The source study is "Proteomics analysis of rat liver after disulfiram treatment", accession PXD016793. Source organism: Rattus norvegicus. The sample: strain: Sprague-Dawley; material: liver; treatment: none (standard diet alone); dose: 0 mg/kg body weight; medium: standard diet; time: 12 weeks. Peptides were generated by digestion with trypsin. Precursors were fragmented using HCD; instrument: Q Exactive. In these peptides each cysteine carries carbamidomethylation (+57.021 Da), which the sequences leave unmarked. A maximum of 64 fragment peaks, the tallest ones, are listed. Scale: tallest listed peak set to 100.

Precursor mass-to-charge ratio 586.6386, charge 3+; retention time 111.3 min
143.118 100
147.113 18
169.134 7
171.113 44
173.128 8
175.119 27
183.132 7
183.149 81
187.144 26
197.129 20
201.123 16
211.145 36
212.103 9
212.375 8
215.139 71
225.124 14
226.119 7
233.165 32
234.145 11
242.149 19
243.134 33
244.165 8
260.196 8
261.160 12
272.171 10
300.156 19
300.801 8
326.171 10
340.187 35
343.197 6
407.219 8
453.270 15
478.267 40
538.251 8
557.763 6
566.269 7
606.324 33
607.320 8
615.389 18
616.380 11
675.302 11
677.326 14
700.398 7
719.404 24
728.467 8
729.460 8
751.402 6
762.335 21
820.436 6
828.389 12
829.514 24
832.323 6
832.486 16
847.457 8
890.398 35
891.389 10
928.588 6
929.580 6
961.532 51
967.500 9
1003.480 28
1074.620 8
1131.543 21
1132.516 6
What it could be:
1) GIELTLQIQSHMTMR	99%
Monoisotopic mass: 1756.8964 Da | Bond coverage: 9 of 14 | Protein match: Serine hydroxymethyltransferase (Shmt1, Q6TXG7) | Precursor neutral mass: 1756.894 Da | Stretches of unproven order: G1-I2, L4-L6, M12-M14
Identified fragments: 143.118 a2+ | 171.113 b2+ | 175.119 y1+ | 300.156 b3+ | 343.197 TLQ internal | 538.251 y4+ | 557.763 y9-NH3++ | 566.269 y9++ | 675.302 y5+ | 762.335 y6+ | 890.398 y7+ | 1003.480 y8+ | 1131.543 y9+